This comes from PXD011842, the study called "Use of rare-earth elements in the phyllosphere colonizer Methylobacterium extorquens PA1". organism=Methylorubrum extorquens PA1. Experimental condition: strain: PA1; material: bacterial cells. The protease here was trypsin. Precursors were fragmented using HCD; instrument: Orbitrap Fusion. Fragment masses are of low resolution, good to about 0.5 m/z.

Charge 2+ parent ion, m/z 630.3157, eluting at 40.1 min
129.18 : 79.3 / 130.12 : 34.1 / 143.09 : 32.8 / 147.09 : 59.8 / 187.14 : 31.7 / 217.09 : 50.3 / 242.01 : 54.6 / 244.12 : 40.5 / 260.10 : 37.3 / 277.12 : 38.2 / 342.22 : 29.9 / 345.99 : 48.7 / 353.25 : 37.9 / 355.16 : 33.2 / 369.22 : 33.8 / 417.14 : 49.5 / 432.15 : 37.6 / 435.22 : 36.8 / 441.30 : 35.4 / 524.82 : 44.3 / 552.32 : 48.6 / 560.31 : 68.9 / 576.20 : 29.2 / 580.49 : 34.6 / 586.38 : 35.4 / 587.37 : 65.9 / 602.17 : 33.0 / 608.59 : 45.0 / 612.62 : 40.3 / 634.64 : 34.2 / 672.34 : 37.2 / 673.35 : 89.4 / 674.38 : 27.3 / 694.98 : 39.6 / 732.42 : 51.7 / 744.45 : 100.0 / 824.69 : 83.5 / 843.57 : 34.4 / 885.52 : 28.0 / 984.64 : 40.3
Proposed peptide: TDEAVALAQDAR - almost certain
Mass error: +1.2 ppm
Peak assignments: b2 = 217.09 | b3 = 345.99 | b4 = 417.14 | y5 = 560.31 | b6 = 587.37 | y6 = 673.35 | y6+i = 674.38 | y7 = 744.45 | y8 = 843.57